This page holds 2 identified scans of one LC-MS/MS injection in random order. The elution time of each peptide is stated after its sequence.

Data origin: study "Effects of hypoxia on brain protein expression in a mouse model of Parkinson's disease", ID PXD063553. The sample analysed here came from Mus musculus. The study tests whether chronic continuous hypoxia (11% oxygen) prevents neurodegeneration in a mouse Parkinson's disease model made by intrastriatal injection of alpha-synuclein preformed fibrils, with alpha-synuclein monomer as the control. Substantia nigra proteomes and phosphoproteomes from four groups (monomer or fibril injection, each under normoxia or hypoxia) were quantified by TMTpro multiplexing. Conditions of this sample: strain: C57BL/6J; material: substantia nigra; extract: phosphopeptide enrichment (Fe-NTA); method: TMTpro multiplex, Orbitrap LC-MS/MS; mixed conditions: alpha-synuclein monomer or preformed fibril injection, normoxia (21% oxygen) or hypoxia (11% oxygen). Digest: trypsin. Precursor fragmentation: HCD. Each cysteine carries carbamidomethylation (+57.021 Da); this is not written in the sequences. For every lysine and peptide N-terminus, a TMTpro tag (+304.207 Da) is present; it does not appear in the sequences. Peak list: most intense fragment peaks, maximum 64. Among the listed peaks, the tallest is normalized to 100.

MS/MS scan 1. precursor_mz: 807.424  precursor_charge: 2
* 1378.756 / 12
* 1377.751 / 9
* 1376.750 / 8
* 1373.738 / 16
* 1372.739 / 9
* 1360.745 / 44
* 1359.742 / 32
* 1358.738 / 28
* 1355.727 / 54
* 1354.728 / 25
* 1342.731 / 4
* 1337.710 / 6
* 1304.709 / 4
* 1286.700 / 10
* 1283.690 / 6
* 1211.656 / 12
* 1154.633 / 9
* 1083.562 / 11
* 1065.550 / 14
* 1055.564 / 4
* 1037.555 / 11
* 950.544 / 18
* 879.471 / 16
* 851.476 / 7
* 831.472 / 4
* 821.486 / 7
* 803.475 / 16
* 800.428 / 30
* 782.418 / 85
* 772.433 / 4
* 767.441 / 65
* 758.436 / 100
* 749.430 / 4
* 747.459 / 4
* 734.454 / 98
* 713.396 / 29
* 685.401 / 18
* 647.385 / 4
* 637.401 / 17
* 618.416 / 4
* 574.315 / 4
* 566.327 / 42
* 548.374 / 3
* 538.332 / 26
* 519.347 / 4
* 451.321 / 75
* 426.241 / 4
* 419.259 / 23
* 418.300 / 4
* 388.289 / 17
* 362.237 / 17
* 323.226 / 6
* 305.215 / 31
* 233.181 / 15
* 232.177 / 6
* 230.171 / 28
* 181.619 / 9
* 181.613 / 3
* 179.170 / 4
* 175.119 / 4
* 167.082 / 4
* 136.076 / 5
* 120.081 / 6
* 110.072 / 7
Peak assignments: 451.321 y1, 637.401 y2, 734.454 y3, 362.237 b1, 419.259 b2, 566.327 b3, 713.396 b4, 803.475 y4-H3PO4, 950.544 y5-H3PO4, 1154.633 y7-H3PO4, 782.418 b5-H3PO4, 879.471 b6-H3PO4, 1065.550 b7-H3PO4, 538.332 a3, 685.401 a4, 758.436 prec-H3PO4^2, 120.081 imm. F, 305.215 tag ion
Sequence: GGFFS(+79.97)PWK, probability 99%
Retention time: 83.1 min

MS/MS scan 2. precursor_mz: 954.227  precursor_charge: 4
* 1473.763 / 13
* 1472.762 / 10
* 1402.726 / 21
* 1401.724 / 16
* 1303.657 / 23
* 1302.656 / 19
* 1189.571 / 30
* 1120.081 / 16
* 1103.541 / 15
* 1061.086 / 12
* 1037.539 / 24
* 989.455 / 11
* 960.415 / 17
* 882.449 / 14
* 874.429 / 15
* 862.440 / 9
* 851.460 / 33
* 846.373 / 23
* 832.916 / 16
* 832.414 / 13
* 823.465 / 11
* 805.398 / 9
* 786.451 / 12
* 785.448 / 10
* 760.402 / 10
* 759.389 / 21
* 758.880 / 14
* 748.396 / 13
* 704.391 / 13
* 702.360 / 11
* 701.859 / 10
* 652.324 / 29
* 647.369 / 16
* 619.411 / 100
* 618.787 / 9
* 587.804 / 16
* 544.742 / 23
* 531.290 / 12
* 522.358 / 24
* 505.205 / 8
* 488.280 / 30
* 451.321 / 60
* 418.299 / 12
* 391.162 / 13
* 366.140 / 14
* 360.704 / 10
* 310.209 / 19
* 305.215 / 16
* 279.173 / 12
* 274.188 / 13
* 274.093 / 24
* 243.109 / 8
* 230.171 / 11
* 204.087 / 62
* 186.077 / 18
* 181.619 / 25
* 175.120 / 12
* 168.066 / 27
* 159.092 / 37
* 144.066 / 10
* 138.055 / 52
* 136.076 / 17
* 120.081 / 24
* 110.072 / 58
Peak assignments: 175.120 y1, 274.188 y2, 531.290 y5, 874.429 y8, 989.455 y9, 1189.571 y11, 1302.656 y12, 1401.724 y13, 1472.762 y14, 862.440 y16^2, 418.299 b1, 647.369 b3, 704.391 b4, 851.460 b5, 1037.539 b6, 587.804 b7^2, 652.324 b8^2, 701.859 b9^2, 758.880 b10^2, 832.414 b11^2, 823.465 a5, 110.072 imm. H, 120.081 imm. F, 159.092 imm. W, 305.215 tag ion, 702.360 b9^2 iso1, 759.389 b10^2 iso1, 832.916 b11^2 iso1, 1303.657 y12 iso1, 1402.726 y13 iso1, 1473.763 y14 iso1
Sequence: LNDGFWHEVNFVAQENHAVISIDDVEGAEVR, probability 99%
Retention time: 97.0 min